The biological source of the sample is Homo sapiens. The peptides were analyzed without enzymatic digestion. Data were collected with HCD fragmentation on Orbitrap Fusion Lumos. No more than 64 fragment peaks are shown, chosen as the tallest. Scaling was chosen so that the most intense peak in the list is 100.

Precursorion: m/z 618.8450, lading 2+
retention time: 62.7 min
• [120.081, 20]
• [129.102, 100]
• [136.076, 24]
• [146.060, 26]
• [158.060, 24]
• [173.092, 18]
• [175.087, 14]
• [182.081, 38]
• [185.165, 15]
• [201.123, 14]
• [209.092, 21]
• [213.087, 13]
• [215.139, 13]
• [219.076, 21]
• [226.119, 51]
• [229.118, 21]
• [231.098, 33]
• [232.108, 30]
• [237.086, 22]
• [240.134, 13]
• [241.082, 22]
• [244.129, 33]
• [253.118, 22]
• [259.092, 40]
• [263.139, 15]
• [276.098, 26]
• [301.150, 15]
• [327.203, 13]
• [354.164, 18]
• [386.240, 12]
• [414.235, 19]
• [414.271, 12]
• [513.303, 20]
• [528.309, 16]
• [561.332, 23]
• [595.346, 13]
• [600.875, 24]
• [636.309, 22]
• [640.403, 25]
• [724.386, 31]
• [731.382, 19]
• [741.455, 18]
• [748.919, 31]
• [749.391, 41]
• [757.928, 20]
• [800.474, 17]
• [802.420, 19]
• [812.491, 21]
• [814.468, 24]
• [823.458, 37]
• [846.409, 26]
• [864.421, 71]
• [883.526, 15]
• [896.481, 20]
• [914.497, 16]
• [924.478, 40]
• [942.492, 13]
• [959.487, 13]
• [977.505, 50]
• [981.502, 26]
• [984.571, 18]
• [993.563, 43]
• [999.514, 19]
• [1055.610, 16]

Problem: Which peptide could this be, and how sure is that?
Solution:
  DKGLVEKLTAY (0.99)

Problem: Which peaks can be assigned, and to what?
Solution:
mz,ion
226.119,b2-H2O
993.563,y9
182.081,y1
823.458,y7
244.129,b2
724.386,y6
136.076,Y immonium
561.332,y10++
253.118,y2
513.303,b5
414.235,b4
984.571,b9
354.164,y3
528.309,b10++
1055.610,b10
301.150,b3
883.526,b8
595.346,y5
414.271,internal KLTA
386.240,a4

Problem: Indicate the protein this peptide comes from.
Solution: Trifunctional enzyme subunit alpha, mitochondrial (HADHA, P40939), residues 261 to 271.

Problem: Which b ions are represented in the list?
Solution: b2, b3, b4, b5, b8, b9 and b10.

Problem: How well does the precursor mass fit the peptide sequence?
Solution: Referenced to the computed m/z of 618.8454, the error is -0.6 ppm.

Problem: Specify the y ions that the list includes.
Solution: y1, y2, y3, y5, y6, y7, y9 and y10.